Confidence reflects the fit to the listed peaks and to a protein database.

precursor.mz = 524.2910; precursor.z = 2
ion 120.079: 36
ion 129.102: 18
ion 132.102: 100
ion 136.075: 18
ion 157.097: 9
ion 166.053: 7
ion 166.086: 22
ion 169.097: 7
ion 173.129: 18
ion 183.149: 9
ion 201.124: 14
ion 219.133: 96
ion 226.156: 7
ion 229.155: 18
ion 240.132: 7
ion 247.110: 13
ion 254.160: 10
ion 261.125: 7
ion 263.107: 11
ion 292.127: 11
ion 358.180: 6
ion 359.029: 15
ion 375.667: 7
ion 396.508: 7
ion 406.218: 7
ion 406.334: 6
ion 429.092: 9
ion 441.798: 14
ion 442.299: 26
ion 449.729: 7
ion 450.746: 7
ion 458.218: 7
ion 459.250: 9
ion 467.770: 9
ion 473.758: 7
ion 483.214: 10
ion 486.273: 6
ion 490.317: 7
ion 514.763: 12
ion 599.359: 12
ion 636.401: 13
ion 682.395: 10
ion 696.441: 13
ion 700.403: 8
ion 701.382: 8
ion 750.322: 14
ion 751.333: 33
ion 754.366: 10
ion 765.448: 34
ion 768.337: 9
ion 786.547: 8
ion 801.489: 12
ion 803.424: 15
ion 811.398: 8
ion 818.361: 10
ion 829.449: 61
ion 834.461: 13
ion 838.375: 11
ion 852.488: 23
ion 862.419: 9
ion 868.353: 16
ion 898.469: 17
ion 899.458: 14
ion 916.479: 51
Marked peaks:
- y1, 132.102
- y2, 219.133
- b2, 226.156
- b4, 486.273
- b5, 599.359
- b6, 700.403
- b7, 829.449
- b8, 916.479
- y2-H2O, 201.124
- b6-H2O, 682.395
- b7-CH4SO, 765.448
- b7-H2O^2, 406.218
- b8-H2O, 898.469
- b8-NH3, 899.458
- internal-PIM[+15.9949], 358.180
Top candidate: KPIM[+15.9949]LTESL (almost certain)
Formula: C46H82N10O15S
Calculated mass: 1046.5682 Da
Intensity explained: 42%
Source protein: PMS1 protein homolog 1 (PMS1, P54277)
Protein positions: 774-782
Taxon: Homo sapiens
Measured neutral mass: 1046.567 Da

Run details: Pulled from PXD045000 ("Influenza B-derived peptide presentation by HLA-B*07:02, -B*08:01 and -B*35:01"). The sample derives from Homo sapiens. The study identifies influenza B virus peptides presented by HLA-B*07:02, -B*08:01 and -B*35:01, using C1R B-lymphoblastoid cells transfected with each allele, infected with influenza B or left uninfected, and profiling HLA class I immunopeptidomes. This deposit holds the uninfected C1R.B*07:02 and C1R.B*35:01 samples, each split into 9 peptide fraction pools. Sample details: strain: C1R.B*07:02; material: B-lymphoblastoid cells; genotype: transfected with HLA-B*07:02; treatment: uninfected; extract: HLA class I peptides immunopurified with W6/32 antibody; fraction: pool 2. Sample preparation did not include digestion with a protease. Tandem mass spectra were obtained on Q Exactive.